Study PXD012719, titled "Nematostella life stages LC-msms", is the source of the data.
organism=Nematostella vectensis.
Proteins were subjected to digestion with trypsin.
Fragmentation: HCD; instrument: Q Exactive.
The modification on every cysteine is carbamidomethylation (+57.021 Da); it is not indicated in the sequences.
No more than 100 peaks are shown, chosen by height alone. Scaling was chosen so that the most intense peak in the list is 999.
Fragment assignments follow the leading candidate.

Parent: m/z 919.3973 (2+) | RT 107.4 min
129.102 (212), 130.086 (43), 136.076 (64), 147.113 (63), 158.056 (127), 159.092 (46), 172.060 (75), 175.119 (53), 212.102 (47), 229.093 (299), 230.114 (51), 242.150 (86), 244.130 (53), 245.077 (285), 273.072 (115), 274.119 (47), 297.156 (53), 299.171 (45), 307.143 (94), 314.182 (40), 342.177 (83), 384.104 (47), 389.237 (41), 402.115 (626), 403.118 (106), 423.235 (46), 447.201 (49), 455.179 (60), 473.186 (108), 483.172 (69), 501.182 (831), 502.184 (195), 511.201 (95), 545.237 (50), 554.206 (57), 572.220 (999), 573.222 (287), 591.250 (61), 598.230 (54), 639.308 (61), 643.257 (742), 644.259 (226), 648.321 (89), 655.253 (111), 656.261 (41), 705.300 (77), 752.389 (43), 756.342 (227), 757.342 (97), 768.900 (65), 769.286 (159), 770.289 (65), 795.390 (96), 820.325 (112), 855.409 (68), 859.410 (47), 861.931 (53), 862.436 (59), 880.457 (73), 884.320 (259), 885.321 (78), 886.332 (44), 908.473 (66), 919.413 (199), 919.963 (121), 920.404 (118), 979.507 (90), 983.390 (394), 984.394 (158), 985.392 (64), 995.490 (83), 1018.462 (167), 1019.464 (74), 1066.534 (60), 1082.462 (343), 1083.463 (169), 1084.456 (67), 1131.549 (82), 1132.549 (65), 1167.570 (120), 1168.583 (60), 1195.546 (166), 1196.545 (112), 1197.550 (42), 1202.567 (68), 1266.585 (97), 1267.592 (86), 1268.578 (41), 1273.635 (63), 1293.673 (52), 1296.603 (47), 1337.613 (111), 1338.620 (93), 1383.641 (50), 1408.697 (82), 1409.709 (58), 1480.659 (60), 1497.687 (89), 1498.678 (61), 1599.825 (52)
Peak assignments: 129.102 y1-H2O, 130.086 y1-NH3, 147.113 y1, 172.060 b1, 242.150 int VAA, 307.143 y2, 384.104 b3-H2O, 402.115 b3, 403.118 b3 iso1, 447.201 y4-CH4SO, 473.186 a4, 483.172 b4-H2O, 501.182 b4, 502.184 b4 iso1, 511.201 y4, 554.206 b5-H2O, 572.220 b5, 573.222 b5 iso1, 598.230 y5, 643.257 b6, 644.259 b6 iso1, 655.253 y6, 656.261 y6 iso1, 705.300 y7-CH4SO, 756.342 b7, 757.342 b7 iso1, 820.325 y8-CH4SO, 855.409 b8, 884.320 y8, 885.321 y8 iso1, 983.390 y9, 984.394 y9 iso1, 985.392 y9 iso2, 1018.462 y10-CH4SO, 1019.464 y10-CH4SO iso1, 1082.462 y10, 1083.463 y10 iso1, 1131.549 y11-CH4SO, 1132.549 y11-CH4SO iso1, 1195.546 y11, 1196.545 y11 iso1, 1197.550 y11 iso2, 1266.585 y12, 1267.592 y12 iso1, 1337.613 y13, 1338.620 y13 iso1
Candidate sequences:
#1 [Acetyl]-EDDVAALVVDNGSGM[Oxidation]CK (confidence 0.99)
Mods: acetylation on the N-terminus and oxidation on M15 | Theoretical neutral mass: 1836.7870 Da | Precursor mass error: -3.8 ppm | Explained intensity: 66% | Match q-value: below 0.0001 | From protein: Actin (NEMVEDRAFT_v1g169611, A7SEB1) | Location: 2-18